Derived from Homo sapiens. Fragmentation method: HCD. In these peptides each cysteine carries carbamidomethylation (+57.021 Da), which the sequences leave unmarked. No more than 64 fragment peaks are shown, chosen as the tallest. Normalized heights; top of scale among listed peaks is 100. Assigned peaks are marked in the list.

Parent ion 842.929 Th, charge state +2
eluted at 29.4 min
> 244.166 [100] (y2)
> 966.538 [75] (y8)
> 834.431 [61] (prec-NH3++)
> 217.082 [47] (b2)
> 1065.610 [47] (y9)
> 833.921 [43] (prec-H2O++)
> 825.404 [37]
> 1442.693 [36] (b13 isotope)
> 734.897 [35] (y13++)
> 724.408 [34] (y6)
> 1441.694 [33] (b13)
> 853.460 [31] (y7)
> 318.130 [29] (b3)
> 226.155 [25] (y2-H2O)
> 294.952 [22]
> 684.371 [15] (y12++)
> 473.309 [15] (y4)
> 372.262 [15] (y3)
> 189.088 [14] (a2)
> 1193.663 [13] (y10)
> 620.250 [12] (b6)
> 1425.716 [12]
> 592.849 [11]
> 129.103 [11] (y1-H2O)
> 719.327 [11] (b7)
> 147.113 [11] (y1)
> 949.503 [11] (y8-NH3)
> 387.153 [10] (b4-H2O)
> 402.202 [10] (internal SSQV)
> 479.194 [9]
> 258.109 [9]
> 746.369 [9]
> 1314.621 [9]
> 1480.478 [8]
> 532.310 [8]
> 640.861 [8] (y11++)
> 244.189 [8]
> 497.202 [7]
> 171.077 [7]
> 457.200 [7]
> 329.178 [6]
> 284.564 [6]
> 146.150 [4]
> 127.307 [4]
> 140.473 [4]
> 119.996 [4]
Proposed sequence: SETSSQVLENHTKPK - almost certain, 99%
Formula: C70H117N21O27
Theoretical neutral mass: 1683.8428 Da
Bond coverage: 12 of 14
Source protein: DNA repair protein complementing XP-C cells (XPC, Q01831)
Residues: 347-361
Species: Homo sapiens
Measured neutral mass: 1683.843 Da
Residues whose order the peaks leave open: S1-E2, N10-H11